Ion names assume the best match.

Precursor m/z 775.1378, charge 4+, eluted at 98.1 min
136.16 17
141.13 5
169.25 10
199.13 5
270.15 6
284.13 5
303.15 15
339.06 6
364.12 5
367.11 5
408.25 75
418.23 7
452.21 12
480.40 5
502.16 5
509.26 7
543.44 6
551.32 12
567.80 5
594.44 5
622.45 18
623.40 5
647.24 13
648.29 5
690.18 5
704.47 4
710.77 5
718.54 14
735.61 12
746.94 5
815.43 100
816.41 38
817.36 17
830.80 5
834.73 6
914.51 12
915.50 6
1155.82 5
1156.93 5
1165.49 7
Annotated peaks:
- y3, 303.15
- y4, 418.23
- y6, 647.24
- y7, 718.54
- y8, 815.43
- y8^2, 408.25
- y9, 914.51
- y16^2, 830.80
- b3, 284.13
- b5, 480.40
- b6, 551.32
- b7, 622.45
- b8, 735.61
- b9, 834.73
- a7, 594.44
- imm Y, 136.16
- b7 iso1, 623.40
- y6 iso1, 648.29
- y8 iso1, 816.41
- y9 iso1, 915.50
Interpretation: LGIPVAAIVDTNC[+57.0215]NPDGISYIVPANDDAGR
Conf.: 90%
PTMs: carbamidomethylation on C13; Mass error: +1.1 ppm; Bond coverage: 13 of 29

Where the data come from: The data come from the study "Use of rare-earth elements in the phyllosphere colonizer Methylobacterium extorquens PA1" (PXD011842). Organism(s): Methylorubrum extorquens PA1. Enzyme: trypsin. These are HCD spectra acquired on Orbitrap Fusion. Expect fragment mass errors of up to 0.5 m/z.